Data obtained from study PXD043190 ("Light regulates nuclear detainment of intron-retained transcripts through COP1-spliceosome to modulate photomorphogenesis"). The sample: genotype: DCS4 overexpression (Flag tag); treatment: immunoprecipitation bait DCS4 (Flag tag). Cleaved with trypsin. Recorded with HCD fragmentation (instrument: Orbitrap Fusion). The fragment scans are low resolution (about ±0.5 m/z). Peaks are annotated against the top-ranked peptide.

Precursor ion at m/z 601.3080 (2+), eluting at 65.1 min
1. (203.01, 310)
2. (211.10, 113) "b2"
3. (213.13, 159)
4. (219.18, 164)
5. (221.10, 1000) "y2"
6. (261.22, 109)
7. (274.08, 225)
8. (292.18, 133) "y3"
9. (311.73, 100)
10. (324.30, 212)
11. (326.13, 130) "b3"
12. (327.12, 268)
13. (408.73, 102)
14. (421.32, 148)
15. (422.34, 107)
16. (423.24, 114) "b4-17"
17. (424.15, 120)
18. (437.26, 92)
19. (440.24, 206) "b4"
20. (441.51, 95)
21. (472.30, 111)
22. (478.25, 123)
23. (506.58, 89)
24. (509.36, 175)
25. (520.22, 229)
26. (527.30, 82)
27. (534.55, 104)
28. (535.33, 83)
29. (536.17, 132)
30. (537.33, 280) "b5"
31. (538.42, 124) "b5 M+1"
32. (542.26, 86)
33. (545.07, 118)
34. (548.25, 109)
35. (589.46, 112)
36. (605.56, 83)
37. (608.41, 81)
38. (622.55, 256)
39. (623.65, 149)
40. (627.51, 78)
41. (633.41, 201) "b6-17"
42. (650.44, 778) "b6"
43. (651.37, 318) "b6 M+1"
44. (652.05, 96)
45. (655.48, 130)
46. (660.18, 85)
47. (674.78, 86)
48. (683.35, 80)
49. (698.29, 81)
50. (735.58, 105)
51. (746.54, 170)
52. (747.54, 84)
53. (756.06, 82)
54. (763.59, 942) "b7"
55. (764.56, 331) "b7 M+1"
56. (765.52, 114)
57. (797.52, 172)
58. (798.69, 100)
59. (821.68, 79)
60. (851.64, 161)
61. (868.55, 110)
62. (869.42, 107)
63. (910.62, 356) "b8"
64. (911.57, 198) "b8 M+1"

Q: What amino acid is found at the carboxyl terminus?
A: D (aspartate).

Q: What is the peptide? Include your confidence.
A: {"LPDNPIIFASD": 0.99}

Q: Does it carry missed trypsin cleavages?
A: None were missed.

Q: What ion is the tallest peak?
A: Identity of m/z 221.10: y2 - the last 2 residues (SD), charge 1+.

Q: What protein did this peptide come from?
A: Phototropin-1 (PHOT1, O48963), residues 484 to 494; number of other genes with the same peptide: 5.

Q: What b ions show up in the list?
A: b2, b3, b4, b5, b6, b7 and b8.